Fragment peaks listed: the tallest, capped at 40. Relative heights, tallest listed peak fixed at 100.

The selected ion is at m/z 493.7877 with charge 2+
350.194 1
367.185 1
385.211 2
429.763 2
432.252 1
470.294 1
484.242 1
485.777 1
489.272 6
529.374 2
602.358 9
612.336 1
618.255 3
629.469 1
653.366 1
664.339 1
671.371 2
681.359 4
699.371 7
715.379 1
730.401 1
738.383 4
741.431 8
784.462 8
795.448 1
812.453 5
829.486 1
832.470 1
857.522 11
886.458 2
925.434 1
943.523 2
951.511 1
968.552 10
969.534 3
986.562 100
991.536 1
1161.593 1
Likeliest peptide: EVRLGGSLR, confident, 99%
Formula: C41H75N15O13; Calculated monoisotopic mass: 985.5669 Da; Intensity explained: 77%; Bond coverage: 7 of 8; Protein: Rho guanine nucleotide exchange factor 3 (ARHGEF3, Q9NR81); Protein's organism: Homo sapiens
Ions assigned:
385.21 b3
432.25 y4
489.27 y5
602.36 y6
612.34 b6
671.37 a7
681.36 b7-H2O
699.37 b7
741.43 y7-NH3
784.46 a8
812.45 b8
857.52 y8
986.56 parent

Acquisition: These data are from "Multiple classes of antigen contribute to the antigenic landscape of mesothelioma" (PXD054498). The sample under study is from Homo sapiens. Sample conditions: material: pleural effusion cells; clinical group: epithelioid malignant pleural mesothelioma; extract: HLA class I peptides (W6/32 immunoprecipitation). These are peptides measured without any protease digest. The mass spectrometer used for acquisition was Bruker Daltonics timsTOF series.